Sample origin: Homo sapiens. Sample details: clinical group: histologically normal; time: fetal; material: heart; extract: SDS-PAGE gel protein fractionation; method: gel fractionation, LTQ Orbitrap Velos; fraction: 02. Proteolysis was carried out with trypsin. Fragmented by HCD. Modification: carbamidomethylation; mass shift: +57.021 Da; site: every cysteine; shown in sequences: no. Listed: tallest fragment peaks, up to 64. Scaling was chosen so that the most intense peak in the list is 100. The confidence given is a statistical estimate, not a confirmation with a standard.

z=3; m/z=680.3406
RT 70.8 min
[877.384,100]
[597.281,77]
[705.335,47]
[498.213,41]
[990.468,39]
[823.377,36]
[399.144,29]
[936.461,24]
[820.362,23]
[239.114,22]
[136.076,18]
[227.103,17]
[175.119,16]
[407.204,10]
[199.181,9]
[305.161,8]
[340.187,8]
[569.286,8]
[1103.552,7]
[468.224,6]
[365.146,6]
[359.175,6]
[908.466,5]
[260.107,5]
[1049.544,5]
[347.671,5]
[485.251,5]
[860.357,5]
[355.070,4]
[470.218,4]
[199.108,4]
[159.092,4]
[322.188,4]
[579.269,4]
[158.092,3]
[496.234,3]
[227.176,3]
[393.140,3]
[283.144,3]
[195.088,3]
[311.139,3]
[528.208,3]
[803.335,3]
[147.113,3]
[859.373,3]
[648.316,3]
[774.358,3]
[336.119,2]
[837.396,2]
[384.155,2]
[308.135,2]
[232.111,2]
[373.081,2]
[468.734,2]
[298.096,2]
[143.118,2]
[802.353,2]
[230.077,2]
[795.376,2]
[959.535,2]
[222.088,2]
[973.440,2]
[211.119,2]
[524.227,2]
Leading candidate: THCVVPELIIGN(deam)GYYFR (confidence 0.99)
Calculated monoisotopic mass: 2037.9982 Da; Precursor error: +0.9 ppm; Intensity explained: 91%; Backbone bonds with an ion: 15 of 16; From protein: Myosin-binding protein C, cardiac-type (MYBPC3, Q14896); Protein's organism: Homo sapiens
Matched peaks:
877.38: y7+
597.28: b5+
705.34: y5+
498.21: b4+
990.47: y8+
823.38: b7+
399.14: b3+
936.46: b8+
820.36: y6+
239.11: b2+
136.08: immonium Y
227.10: int. PE
175.12: y1+
199.18: int. LI-CO
305.16: y2-NH3+
340.19: int. PEL
569.29: a5+
1103.55: y9+
468.22: y3-NH3+
359.18: int. CVV
908.47: a8+
260.11: int. CV
1049.54: b9+
347.67: b6++
485.25: y3+
860.36: y7-NH3+
470.22: a4+
199.11: int. PE-CO
322.19: y2+
579.27: b5-H2O+
158.09: y1-NH3+
496.23: int. HCVV
227.18: int. LI
393.14: int. GN(deam)GY
283.14: int. YF-CO
311.14: int. YF
803.34: y6-NH3+
648.32: y4+
336.12: int. N(deam)GY
384.16: int. GYY
232.11: int. CV-CO
468.73: b8++
298.10: int. HC
230.08: int. GN(deam)G
973.44: y8-NH3+
211.12: a2+